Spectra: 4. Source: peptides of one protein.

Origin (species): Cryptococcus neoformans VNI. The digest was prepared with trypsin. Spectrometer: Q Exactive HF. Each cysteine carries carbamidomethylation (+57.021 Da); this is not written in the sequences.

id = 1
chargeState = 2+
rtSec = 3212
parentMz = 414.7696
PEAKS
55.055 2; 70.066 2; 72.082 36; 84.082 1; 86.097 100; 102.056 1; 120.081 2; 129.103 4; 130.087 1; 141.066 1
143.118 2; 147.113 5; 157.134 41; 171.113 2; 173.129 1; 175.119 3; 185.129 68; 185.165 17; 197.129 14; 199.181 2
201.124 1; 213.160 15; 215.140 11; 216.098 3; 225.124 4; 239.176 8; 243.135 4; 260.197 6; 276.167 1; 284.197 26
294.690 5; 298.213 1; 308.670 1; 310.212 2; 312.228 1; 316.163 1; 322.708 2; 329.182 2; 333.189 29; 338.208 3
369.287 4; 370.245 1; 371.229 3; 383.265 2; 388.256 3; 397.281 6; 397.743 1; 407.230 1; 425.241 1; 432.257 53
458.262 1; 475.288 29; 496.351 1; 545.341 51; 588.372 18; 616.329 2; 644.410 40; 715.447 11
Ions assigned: 175.119 (y1 +R) | 276.167 (y2 +T) | 333.189 (y3 +G) | 432.257 (y4 +V) | 545.341 (y5 +L) | 644.410 (y6 +V) | 322.708 (y6^2+) | 715.447 (y7 +A) | 185.129 (b2 +LA) | 284.197 (b3 +V) | 397.281 (b4 +L) | 496.351 (b5 +V) | 316.163 (y3-NH3) | 157.134 (a2) | 369.287 (a4) | 143.118 (internal-AV-CO) | 171.113 (internal-AV) | 185.165 (internal-VL-CO) | 213.160 (internal-VL) | 312.228 (internal-VLV) | 371.229 (internal-LVGT) | 383.265 (internal-AVLV) | 72.082 (immonium V) | 86.097 (immonium L/I)
Match: LAVLVGTR (99%)

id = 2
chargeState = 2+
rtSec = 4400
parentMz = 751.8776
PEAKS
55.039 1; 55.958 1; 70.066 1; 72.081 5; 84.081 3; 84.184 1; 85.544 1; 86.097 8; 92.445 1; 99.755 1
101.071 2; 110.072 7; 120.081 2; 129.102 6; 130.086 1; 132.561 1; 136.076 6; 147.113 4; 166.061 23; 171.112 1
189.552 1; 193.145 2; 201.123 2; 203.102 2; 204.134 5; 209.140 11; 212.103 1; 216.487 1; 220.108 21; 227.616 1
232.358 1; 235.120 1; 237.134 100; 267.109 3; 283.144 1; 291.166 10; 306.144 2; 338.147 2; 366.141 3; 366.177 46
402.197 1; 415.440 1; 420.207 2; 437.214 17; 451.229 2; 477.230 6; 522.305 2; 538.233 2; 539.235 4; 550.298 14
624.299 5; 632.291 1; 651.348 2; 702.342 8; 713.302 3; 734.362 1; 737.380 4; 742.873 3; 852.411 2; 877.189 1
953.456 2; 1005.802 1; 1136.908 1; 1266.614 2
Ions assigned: 147.113 (y1 +K) | 204.134 (y2 +G) | 291.166 (y3 +S) | 420.207 (y4 +E) | 477.230 (y5 +G) | 624.299 (y6 +F) | 737.380 (y7 +I) | 852.411 (y8 +D) | 953.456 (y9 +T) | 1266.614 (y12 +EAL) | 702.342 (y13^2+ +H) | 237.134 (b2 +VH) | 366.177 (b3 +E) | 437.214 (b4 +A) | 550.298 (b5 +L) | 651.348 (b6 +T) | 129.102 (y1-H2O) | 130.086 (y1-NH3) | 402.197 (y4-H2O) | 209.140 (a2) | 522.305 (a5) | 742.873 (prec-H2O^2+) | 267.109 (internal-HE) | 338.147 (internal-HEA) | 451.229 (internal-HEAL) | 72.081 (immonium V) | 84.081 (immonium K-NH3) | 86.097 (immonium L/I) | 110.072 (immonium H) | 120.081 (immonium F)
Match: VHEALTDIFGESGK (99%)

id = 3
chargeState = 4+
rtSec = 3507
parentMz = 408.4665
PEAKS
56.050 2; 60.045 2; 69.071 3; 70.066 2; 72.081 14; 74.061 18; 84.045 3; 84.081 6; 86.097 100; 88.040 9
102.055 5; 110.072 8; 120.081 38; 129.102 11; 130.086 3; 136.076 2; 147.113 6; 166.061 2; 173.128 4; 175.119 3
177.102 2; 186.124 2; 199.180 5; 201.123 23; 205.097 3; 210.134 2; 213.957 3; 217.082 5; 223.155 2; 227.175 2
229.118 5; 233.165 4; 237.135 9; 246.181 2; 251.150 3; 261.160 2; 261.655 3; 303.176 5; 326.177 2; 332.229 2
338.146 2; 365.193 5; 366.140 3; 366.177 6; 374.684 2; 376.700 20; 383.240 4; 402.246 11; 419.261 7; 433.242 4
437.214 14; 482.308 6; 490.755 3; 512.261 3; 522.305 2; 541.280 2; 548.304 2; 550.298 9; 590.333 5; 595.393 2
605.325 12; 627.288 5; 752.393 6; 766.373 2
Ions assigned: 147.113 (y1 +K) | 74.061 (y1^2+) | 332.229 (y3 +GK) | 419.261 (y4 +S) | 210.134 (y4^2+) | 548.304 (y5 +E) | 605.325 (y6 +G) | 752.393 (y7 +F) | 376.700 (y7^2+) | 433.242 (y8^2+ +I) | 490.755 (y9^2+ +D) | 541.280 (y10^2+ +T) | 237.135 (b2 +VH) | 366.177 (b3 +E) | 437.214 (b4 +A) | 550.298 (b5 +L) | 326.177 (b6^2+ +T) | 766.373 (b7 +D) | 129.102 (y1-H2O) | 130.086 (y1-NH3) | 374.684 (b7-H2O^2+) | 522.305 (a5) | 177.102 (internal-FG-CO) | 186.124 (internal-GK) | 201.123 (internal-DI-CO) | 205.097 (internal-FG) | 217.082 (internal-TD) | 229.118 (internal-DI) | 233.165 (internal-IF-CO) | 261.160 (internal-IF) | 338.146 (internal-HEA) | 60.045 (immonium S) | 72.081 (immonium V) | 84.045 (immonium E-H2O) | 84.081 (immonium K-NH3) | 86.097 (immonium L/I) | 88.040 (immonium D) | 102.055 (immonium E) | 110.072 (immonium H) | 120.081 (immonium F)
Match: VHEALTDIFGESGKK (99%)
Another precursor seems to contribute: HLGGFDIVHVK [z=3] - 246.181 (y2) | 251.150 (b2) | 365.193 (b4) | 383.240 (y3) | 482.308 (y4) | 512.261 (b5) | 595.393 (y5) | 627.288 (b6)

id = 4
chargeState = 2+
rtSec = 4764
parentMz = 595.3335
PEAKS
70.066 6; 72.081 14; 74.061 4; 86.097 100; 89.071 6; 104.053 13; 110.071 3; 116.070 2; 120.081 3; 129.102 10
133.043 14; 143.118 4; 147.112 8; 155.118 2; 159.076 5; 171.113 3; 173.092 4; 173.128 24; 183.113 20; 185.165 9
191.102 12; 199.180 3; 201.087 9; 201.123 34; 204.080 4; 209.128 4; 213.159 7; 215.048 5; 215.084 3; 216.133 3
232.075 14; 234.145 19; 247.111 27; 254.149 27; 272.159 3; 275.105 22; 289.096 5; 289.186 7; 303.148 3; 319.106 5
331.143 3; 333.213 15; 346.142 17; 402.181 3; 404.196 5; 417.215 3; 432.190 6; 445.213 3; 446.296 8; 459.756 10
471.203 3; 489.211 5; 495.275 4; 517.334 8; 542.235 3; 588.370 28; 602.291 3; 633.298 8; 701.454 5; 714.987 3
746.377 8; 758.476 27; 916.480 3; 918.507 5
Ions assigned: 147.112 (y1 +K) | 234.145 (y2 +S) | 333.213 (y3 +V) | 446.296 (y4 +I) | 517.334 (y5 +A) | 588.370 (y6 +A) | 701.454 (y7 +I) | 758.476 (y8 +G) | 918.507 (y9 +C) | 459.756 (y9^2+) | 495.275 (y10^2+ +A) | 201.123 (b2 +LS) | 272.159 (b3 +A) | 432.190 (b4 +C) | 489.211 (b5 +G) | 602.291 (b6 +I) | 129.102 (y1-H2O) | 216.133 (y2-H2O) | 183.113 (b2-H2O) | 254.149 (b3-H2O) | 471.203 (b5-H2O) | 173.128 (a2) | 404.196 (a4) | 143.118 (internal-GI-CO) | 159.076 (internal-SA) | 171.113 (internal-GI) | 185.165 (internal-IV-CO) | 204.080 (internal-AC-CO) | 213.159 (internal-IV) | 232.075 (internal-AC) | 289.096 (internal-ACG) | 319.106 (internal-SAC) | 331.143 (internal-CGI) | 402.181 (internal-ACGI) | 72.081 (immonium V) | 86.097 (immonium L/I) | 133.043 (immonium C(cam))
Match: LSACGIAAIVSK (99%)

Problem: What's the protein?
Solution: Phosphotransferase (CNAG_05480, J9VWU8).

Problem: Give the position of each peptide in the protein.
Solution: LAVLVGTR (461-468), LSACGIAAIVSK (472-483), VHEALTDIFGESGK (510-523), VHEALTDIFGESGKK (510-524).

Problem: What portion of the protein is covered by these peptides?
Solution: Coverage = 35/557 residues = 6%.